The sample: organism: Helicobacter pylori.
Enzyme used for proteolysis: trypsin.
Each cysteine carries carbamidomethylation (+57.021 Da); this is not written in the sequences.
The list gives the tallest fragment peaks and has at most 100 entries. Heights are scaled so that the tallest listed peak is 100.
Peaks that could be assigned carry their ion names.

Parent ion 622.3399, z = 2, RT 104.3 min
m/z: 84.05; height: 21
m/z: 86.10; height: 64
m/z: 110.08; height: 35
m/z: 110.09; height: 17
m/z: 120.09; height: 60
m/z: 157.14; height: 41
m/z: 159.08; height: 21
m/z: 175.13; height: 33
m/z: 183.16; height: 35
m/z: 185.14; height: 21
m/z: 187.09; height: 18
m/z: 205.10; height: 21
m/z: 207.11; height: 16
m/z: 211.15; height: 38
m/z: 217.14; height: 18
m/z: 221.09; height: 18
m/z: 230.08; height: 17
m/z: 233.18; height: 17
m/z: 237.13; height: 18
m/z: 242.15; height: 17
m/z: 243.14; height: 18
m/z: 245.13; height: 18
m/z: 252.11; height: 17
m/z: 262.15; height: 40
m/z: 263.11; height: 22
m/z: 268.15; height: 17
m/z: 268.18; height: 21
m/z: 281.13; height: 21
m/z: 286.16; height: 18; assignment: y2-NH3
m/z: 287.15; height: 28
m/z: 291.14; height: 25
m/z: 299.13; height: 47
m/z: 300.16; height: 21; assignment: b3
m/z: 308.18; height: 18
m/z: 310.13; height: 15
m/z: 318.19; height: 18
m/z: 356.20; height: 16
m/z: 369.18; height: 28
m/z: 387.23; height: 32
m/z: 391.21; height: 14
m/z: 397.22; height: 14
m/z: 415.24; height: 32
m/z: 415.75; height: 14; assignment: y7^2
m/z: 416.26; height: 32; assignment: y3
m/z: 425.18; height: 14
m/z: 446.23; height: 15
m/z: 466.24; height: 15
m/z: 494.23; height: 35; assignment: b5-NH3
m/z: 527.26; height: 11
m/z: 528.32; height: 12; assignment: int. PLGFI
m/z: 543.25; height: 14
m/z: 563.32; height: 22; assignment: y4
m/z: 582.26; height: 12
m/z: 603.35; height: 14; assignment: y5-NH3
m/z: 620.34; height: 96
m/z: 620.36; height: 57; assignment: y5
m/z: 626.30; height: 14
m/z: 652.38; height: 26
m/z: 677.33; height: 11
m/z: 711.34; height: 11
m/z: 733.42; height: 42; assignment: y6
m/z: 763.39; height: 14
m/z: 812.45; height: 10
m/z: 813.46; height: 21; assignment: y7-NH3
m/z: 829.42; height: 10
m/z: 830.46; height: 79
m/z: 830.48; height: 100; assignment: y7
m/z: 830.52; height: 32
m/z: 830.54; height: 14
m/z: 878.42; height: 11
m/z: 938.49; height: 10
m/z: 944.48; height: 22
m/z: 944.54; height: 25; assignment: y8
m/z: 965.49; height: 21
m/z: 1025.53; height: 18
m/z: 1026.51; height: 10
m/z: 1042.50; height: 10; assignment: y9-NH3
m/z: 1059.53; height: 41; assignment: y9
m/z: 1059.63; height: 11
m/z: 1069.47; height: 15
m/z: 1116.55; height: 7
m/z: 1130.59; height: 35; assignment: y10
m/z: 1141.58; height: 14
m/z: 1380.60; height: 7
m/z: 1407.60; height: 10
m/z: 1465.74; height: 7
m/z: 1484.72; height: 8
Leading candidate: IADNPLGFIQR [very high, 99%]
Formula: C56H90N16O16
Error: -5.5 ppm
Bond coverage: 8 of 10
Measured neutral mass: 1242.665 Da
Stretches of unproven order: I9-R11